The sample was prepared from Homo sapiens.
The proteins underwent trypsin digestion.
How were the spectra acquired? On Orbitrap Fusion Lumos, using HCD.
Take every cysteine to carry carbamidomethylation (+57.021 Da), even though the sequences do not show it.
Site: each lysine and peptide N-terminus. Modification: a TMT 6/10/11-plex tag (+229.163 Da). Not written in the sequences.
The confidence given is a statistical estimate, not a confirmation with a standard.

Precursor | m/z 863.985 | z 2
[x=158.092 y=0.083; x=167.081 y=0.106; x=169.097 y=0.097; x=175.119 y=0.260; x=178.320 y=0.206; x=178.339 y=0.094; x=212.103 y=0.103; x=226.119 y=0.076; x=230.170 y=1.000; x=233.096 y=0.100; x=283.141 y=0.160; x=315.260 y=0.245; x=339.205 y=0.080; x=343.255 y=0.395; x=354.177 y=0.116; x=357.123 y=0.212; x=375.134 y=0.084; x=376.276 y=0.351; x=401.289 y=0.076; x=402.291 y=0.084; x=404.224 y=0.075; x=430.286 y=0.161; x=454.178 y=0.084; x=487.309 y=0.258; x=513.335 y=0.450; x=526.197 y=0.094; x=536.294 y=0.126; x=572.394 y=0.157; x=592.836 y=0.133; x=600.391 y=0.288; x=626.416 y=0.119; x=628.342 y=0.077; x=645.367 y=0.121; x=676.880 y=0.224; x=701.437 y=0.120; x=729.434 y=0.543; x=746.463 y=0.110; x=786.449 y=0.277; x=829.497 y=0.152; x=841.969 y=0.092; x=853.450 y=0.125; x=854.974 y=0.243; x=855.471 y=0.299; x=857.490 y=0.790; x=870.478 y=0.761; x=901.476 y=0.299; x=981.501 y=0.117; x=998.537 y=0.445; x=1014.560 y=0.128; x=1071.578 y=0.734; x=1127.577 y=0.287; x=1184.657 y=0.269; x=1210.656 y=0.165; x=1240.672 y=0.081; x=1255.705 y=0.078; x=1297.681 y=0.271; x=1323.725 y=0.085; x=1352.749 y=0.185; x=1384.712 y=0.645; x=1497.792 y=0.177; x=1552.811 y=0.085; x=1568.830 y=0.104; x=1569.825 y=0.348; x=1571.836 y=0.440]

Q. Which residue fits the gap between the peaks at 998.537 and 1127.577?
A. Taking the difference yields 129.040, in agreement with glutamate (E), residue mass 129.043.

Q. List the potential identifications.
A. LSGLEQPQGALQTR
Confidence: 99%

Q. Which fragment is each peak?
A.
175.119: y1
404.224: y3
645.367: y6
870.478: y8
998.537: y9
1127.577: y10
1240.672: y11
1297.681: y12
1384.712: y13
343.255: b1
430.286: b2
487.309: b3
600.391: b4
729.434: b5
857.490: b6
1210.656: b10
158.092: y1-NH3
628.342: y6-NH3
853.450: y8-NH3
981.501: y9-NH3
315.260: a1
402.291: a2
572.394: a4
701.437: a5
829.497: a6
854.974: precursor-H2O^2+
855.471: precursor-NH3^2+
226.119: int(QP)
283.141: int(PQG)
354.177: int(QPQ)
230.170: cleaved tag